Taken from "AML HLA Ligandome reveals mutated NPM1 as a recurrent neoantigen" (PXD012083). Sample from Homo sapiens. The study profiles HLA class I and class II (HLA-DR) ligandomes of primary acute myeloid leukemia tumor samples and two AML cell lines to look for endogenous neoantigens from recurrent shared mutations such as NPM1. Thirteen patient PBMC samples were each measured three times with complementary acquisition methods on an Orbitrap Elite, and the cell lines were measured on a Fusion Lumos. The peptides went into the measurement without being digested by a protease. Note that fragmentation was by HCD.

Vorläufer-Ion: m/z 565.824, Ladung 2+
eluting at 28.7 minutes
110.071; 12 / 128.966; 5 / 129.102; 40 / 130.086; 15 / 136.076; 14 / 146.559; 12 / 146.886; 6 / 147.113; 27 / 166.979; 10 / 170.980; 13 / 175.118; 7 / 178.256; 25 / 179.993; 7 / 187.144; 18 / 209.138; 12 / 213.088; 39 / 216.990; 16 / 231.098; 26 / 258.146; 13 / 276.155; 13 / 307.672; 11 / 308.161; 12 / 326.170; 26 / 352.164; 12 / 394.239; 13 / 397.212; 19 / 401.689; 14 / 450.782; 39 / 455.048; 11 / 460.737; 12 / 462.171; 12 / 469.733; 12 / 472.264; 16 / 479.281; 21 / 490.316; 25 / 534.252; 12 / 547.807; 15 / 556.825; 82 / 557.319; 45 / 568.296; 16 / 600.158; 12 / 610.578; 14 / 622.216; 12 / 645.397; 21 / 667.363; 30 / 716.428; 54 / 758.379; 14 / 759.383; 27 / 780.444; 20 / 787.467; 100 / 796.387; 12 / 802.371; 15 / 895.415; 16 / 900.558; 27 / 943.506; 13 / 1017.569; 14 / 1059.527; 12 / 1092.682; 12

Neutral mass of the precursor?
The calculation (m/z − 1.00728) × 2 returns 1129.633 Da.

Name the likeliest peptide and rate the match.
  ETIAAKQIEK, probability 99%

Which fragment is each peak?
y1-H2O at 129.102, y1-NH3 at 130.086, y1 at 147.113, b2-H2O at 213.088, b2 at 231.098, y2-H2O at 258.146, y2 at 276.155, b3-H2O at 326.170, y7^2 at 394.239, b4-H2O at 397.212, y8^2 at 450.782, p-H2O^2 at 556.825, p-NH3^2 at 557.319, y5 at 645.397, y6 at 716.428, y7 at 787.467, y8 at 900.558

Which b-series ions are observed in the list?
b2.

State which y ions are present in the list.
y1, y2, y5, y6, y7 and y8.